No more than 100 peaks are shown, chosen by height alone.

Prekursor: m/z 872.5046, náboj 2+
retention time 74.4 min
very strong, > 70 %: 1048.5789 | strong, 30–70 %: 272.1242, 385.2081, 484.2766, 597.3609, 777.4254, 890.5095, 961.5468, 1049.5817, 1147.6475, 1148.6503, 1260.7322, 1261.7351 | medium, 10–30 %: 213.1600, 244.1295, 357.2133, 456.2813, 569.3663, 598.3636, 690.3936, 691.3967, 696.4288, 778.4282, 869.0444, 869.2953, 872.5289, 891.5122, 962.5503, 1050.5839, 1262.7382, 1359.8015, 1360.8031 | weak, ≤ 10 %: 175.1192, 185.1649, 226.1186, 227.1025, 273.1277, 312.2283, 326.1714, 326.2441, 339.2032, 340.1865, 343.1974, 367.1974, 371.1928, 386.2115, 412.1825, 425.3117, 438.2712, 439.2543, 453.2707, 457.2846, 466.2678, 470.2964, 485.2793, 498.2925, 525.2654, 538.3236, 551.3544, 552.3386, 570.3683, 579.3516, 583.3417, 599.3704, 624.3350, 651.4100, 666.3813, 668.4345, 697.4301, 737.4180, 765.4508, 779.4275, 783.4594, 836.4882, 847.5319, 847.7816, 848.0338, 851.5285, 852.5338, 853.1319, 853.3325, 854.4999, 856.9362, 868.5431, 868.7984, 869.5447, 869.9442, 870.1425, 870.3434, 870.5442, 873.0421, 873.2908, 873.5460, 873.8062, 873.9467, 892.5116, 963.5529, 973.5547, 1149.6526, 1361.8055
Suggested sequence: N(deam)GVIVLVSAISPYAAIR, 0.99
Molecular formula: C80H134N20O23; Precursor mass error: +0.9 ppm; Intensity explained: 82%; Bond coverage: 10 of 16; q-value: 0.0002; Protein match: Probable adenylyl-sulfate kinase (cysC, P72940); Species: Synechocystis sp.; Neutral mass: 1742.995 Da; Residues the ladder does not order: N1-V3, P12-I16
Interpreted peaks: y1 (175.1192), int VI-CO (185.1649), int VI (213.1600), a3 (244.1295), b3 (272.1242), b3 isotope (273.1277), int VIV (312.2283), int IVL (326.2441), a4 (357.2133), b4-H2O (367.1974), b4 (385.2081), b4 isotope (386.2115), int VIVL (425.3117), a5 (456.2813), a5 isotope (457.2846), b5-H2O (466.2678), b5 (484.2766), b5 isotope (485.2793), a6 (569.3663), a6 isotope (570.3683), b6-H2O (579.3516), b6 (597.3609), b6 isotope (598.3636), b6 2nd isotope (599.3704), a7 (668.4345), y6 (690.3936), y6 isotope (691.3967), b7 (696.4288), b7 isotope (697.4301), b8-H2O (765.4508), y7 (777.4254), y7 isotope (778.4282), y7 2nd isotope (779.4275), b8 (783.4594), b9-H2O (836.4882), b9 (854.4999), y8 (890.5095), y8 isotope (891.5122), y8 2nd isotope (892.5116), y9 (961.5468), y9 isotope (962.5503), y9 2nd isotope (963.5529), y10 (1048.5789), y10 isotope (1049.5817), y10 2nd isotope (1050.5839), y11 (1147.6475), y11 isotope (1148.6503), y11 2nd isotope (1149.6526), y12 (1260.7322), y12 isotope (1261.7351), y12 2nd isotope (1262.7382), y13 (1359.8015), y13 isotope (1360.8031), y13 2nd isotope (1361.8055)

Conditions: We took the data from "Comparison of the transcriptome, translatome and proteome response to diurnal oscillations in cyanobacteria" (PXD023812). Sampled organism(s): Synechocystis sp. PCC 6803 substr. GT-I. Experimental condition: strain: PCC 6803 substrain GT-I; material: cells; medium: BG-11; setting: turbidostat photobioreactor, artificial day-night light regime, 7% CO2. Protease: trypsin. Spectra from Q Exactive HF, fragmentation method HCD.